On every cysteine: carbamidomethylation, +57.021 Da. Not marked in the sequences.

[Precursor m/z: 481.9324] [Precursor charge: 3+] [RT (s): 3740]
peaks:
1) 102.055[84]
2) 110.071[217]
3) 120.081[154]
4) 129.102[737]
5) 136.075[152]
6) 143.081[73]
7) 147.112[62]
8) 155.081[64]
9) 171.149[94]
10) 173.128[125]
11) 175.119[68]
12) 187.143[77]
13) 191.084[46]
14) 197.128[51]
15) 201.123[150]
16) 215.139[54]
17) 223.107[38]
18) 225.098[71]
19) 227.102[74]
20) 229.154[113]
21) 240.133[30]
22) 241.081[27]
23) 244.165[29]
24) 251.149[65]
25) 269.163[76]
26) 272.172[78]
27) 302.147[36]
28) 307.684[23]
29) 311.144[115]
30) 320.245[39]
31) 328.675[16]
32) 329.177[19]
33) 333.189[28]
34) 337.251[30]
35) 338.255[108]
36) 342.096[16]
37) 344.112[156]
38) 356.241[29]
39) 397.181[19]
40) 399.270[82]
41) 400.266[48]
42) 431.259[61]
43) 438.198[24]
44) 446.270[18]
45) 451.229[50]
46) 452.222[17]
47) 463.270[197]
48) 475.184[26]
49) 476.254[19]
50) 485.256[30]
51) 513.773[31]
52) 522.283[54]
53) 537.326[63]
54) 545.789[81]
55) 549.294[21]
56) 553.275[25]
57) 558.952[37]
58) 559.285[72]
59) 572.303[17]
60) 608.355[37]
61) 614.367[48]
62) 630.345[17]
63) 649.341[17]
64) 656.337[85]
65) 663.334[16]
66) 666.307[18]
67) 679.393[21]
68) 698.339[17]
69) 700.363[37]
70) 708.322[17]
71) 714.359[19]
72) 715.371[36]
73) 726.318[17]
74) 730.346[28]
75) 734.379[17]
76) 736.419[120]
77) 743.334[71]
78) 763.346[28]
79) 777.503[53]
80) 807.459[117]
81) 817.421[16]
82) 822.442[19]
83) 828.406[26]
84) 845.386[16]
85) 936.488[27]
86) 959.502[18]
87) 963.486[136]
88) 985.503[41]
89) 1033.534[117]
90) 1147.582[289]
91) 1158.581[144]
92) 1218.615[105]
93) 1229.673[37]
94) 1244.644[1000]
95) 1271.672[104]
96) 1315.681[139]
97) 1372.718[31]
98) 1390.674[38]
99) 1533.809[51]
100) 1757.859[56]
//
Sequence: KAPGGPEAGAAHKPR
Est. probability: 0.99
Modifications: none | Chemical formula: C62H102N22O18 | Backbone bonds with an ion: 14 of 14 | Neutral mass: 1442.775 Da | Residues the ladder does not order: none
Identified fragments:
mz,ion
102.06,immonium E
110.07,immonium H
175.12,y1
269.16,y4++
272.17,y2
400.27,y3
438.20,PGGPE internal
476.25,prec-NH3+++
537.33,y4
545.79,y11++
608.36,y5
649.34,y14-H2O++
679.39,y6
736.42,y7
807.46,y8
936.49,y9
1033.53,y10
1147.58,y12
1244.64,y13
1315.68,y14

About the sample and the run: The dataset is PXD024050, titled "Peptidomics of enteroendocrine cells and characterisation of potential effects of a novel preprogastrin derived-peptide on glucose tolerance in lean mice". Organism: Mus musculus. Sample preparation did not include digestion with a protease. Spectra were acquired on Q Exactive.